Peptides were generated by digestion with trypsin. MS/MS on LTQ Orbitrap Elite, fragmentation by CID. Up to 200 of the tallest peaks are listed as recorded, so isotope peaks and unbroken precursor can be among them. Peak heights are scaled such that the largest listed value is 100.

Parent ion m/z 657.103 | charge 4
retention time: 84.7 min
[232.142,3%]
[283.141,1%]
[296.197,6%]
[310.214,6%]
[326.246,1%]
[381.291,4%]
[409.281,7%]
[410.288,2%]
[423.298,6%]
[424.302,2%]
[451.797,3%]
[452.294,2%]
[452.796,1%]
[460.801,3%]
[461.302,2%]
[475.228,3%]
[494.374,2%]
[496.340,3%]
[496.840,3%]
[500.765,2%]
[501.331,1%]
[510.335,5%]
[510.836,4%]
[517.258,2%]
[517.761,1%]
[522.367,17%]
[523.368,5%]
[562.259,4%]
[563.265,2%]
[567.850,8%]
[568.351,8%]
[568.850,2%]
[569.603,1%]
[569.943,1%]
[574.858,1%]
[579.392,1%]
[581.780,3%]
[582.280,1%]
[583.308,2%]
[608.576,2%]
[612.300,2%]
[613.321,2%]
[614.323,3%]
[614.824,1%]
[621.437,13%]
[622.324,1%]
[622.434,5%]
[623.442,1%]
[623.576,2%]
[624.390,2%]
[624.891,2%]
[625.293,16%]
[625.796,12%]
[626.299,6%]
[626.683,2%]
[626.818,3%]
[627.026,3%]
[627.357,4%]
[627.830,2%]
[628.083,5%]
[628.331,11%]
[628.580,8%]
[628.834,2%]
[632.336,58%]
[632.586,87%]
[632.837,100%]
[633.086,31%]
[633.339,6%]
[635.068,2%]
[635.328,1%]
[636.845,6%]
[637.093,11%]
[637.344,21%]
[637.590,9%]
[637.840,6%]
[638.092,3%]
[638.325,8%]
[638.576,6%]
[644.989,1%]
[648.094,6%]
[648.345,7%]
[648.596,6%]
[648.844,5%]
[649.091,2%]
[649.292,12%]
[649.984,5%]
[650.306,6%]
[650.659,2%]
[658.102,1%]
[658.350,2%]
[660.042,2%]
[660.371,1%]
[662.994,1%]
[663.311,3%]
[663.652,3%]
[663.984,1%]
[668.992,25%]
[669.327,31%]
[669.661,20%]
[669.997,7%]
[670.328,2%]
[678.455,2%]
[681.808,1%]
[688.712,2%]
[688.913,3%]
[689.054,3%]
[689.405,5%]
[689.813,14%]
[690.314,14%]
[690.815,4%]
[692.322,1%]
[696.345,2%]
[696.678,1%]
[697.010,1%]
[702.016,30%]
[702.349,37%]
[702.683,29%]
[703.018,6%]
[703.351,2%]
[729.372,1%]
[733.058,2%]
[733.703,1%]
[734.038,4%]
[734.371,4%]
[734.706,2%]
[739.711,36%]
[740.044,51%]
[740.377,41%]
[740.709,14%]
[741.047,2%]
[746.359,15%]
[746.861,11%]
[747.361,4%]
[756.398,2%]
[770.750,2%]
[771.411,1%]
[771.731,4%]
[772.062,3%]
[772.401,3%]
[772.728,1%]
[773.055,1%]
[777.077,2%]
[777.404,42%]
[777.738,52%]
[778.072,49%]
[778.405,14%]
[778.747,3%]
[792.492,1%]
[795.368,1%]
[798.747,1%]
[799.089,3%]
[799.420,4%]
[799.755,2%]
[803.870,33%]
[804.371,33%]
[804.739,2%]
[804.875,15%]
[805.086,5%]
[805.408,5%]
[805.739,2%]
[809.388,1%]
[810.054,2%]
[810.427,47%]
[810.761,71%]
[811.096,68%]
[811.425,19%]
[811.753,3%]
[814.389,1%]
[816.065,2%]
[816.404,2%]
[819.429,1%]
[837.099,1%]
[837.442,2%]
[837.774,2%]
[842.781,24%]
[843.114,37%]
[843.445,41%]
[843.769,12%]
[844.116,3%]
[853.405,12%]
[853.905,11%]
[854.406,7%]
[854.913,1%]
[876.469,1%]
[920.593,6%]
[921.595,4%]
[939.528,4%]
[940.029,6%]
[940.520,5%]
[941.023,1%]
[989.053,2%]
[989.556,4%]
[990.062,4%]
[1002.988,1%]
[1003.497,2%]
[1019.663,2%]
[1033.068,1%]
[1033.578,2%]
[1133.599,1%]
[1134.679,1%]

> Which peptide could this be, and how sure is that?
1. VPVILVGNKVDLESEREVSSNEGR, almost certain

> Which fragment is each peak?
| m/z | ion |
|---|---|
| 232.142 | y2 |
| 475.228 | y4 |
| 562.259 | y5 |
| 649.292 | y6 |
| 517.258 | y9++ |
| 581.780 | y10++ |
| 625.293 | y11++ |
| 689.813 | y12++ |
| 746.359 | y13++ |
| 803.870 | y14++ |
| 853.405 | y15++ |
| 649.984 | y17+++ |
| 1002.988 | y18++ |
| 668.992 | y18+++ |
| 702.016 | y19+++ |
| 739.711 | y20+++ |
| 777.404 | y21+++ |
| 583.308 | y21++++ |
| 810.427 | y22+++ |
| 842.781 | y23+++ |
| 632.336 | y23++++ |
| 296.197 | b3 |
| 409.281 | b4 |
| 522.367 | b5 |
| 621.437 | b6 |
| 678.455 | b7 |
| 792.492 | b8 |
| 920.593 | b9 |
| 460.801 | b9++ |
| 1019.663 | b10 |
| 510.335 | b10++ |
| 1134.679 | b11 |
| 567.850 | b11++ |
| 624.390 | b12++ |
| 688.913 | b13++ |
| 939.528 | b17++ |
| 626.683 | b17+++ |
| 989.053 | b18++ |
| 688.712 | b19+++ |
| 798.747 | b22+++ |
| 451.797 | b9-H2O++ |
| 501.331 | b10-H2O++ |
| 494.374 | a5 |
| 310.214 | internal PVI |
| 326.246 | internal VIL |
| 423.298 | internal PVIL |
| 410.288 | b4 isotope |
| 424.302 | internal PVIL isotope |
| 461.302 | b9++ isotope |
| 510.836 | b10++ isotope |
| 517.761 | y9++ isotope |
| 523.368 | b5 isotope |
| 563.265 | y5 isotope |
| 568.351 | b11++ isotope |
| 568.850 | b11++ 2nd isotope |
| 582.280 | y10++ isotope |
| 622.434 | b6 isotope |
| 623.442 | b6 2nd isotope |
| 624.891 | b12++ isotope |
| 625.796 | y11++ isotope |
| 626.299 | y11++ 2nd isotope |
| 632.586 | y23++++ isotope |
| 632.837 | y23++++ 2nd isotope |
| 633.086 | y23++++ 3rd isotope |
| 669.327 | y18+++ isotope |
| 669.661 | y18+++ 2nd isotope |
| 669.997 | y18+++ 3rd isotope |
| 690.314 | y12++ isotope |
| 690.815 | y12++ 2nd isotope |
| 702.349 | y19+++ isotope |
| 702.683 | y19+++ 2nd isotope |
| 703.018 | y19+++ 3rd isotope |
| 740.044 | y20+++ isotope |
| 740.377 | y20+++ 2nd isotope |
| 740.709 | y20+++ 3rd isotope |
| 746.861 | y13++ isotope |
| 747.361 | y13++ 2nd isotope |
| 777.738 | y21+++ isotope |
| 778.072 | y21+++ 2nd isotope |
| 778.405 | y21+++ 3rd isotope |
| 799.089 | b22+++ isotope |
| 799.420 | b22+++ 2nd isotope |
| 799.755 | b22+++ 3rd isotope |
| 804.371 | y14++ isotope |
| 804.875 | y14++ 2nd isotope |
| 810.761 | y22+++ isotope |
| 811.096 | y22+++ 2nd isotope |
| 811.425 | y22+++ 3rd isotope |
| 843.114 | y23+++ isotope |
| 843.445 | y23+++ 2nd isotope |
| 853.905 | y15++ isotope |
| 854.406 | y15++ 2nd isotope |
| 854.913 | y15++ 3rd isotope |
| 921.595 | b9 isotope |
| 940.029 | b17++ isotope |
| 989.556 | b18++ isotope |
| 990.062 | b18++ 2nd isotope |
| 1003.497 | y18++ isotope |